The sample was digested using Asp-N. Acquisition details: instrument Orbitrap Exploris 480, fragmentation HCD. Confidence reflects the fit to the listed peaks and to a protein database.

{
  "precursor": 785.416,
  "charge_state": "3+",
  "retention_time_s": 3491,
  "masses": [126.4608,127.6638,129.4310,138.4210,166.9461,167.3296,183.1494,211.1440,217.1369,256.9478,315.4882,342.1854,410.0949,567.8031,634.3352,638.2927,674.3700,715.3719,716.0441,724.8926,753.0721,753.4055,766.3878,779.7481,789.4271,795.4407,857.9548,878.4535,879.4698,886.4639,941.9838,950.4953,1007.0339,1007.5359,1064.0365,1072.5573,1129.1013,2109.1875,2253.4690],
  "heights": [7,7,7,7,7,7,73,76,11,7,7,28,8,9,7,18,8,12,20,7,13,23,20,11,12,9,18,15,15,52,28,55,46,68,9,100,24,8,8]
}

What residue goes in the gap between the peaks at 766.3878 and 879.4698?
Subtraction gives 113.0820, which matches the residue mass of leucine or isoleucine (L/I) (113.0841).

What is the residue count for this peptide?
20 residues long.

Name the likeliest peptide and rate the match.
{"PLMLQGHERAITQIKYNREG": "99%"}

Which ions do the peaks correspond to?
1072.5573 y18^2; 211.1440 b2; 183.1494 a2; 1007.5359 y8; 950.4953 y16^2; 886.4639 y15^2; 1007.0339 y17^2; 941.9838 y16-NH3^2; 342.1854 b3; 1129.1013 y19^2; 753.4055 y19^3 13C; 766.3878 y6; 638.2927 y5; 857.9548 y14^2; 879.4698 y7; 753.0721 y19^3; 789.4271 y13^2; 715.3719 y18^3; 779.7481 precursor-NH3^3; 1064.0365 y18-NH3^2; 674.3700 b12^2